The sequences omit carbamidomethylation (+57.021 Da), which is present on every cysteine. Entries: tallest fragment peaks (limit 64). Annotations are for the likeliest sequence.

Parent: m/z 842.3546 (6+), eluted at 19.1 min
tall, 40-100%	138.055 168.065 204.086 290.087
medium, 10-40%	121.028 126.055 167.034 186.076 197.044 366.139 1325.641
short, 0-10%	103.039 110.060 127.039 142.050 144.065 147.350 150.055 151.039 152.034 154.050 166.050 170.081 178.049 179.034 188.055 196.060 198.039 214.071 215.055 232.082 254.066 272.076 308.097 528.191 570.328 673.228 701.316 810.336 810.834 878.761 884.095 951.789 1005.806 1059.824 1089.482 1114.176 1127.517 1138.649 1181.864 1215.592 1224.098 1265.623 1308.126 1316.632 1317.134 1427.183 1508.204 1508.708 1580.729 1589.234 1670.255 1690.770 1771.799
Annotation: no ion series assigned
Proposed peptide: no reliable match
Observed mass: 5048.084 Da

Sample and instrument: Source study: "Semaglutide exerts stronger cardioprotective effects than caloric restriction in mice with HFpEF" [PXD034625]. This sample is of Mus musculus origin. Aged female mice were fed a high-fat diet with angiotensin II infusion to model HFpEF, then treated with semaglutide, vehicle or pair feeding, and compared with chow controls. Left ventricle and plasma proteomes were measured. The sample: material: blood plasma. Peptides were produced with trypsin as the protease. Frag. method: HCD.